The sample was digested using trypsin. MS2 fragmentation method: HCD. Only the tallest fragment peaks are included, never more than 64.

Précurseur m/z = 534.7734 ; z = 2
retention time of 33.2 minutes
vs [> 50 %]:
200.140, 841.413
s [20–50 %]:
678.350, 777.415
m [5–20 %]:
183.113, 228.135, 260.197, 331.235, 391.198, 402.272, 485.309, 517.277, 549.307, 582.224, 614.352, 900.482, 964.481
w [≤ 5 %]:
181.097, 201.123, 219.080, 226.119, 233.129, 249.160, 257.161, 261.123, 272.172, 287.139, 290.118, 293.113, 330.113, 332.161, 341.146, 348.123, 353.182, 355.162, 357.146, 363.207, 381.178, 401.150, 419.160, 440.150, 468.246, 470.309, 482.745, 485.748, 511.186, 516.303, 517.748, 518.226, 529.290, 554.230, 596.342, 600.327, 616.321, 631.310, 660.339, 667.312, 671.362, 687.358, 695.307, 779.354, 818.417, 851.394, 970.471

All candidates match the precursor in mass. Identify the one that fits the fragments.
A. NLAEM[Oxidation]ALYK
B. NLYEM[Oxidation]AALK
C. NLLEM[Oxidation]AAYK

B, sequence NLYEM[Oxidation]AALK.

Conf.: 99%
Peak assignments:
260.197 → y2
331.235 → y3
402.272 → y4
549.307 → y5
678.350 → y6
841.413 → y7
228.135 → b2
391.198 → b3
485.309 → y5-CH4SO
614.352 → y6-CH4SO
660.339 → y6-H2O
777.415 → y7-CH4SO
200.140 → a2
363.207 → a3
219.080 → internal M[Oxidation]A
290.118 → internal M[Oxidation]AA
293.113 → internal YE
330.113 → internal EM[Oxidation]A-H2O
348.123 → internal EM[Oxidation]A
419.160 → internal EM[Oxidation]AA
440.150 → internal YEM[Oxidation]
511.186 → internal YEM[Oxidation]A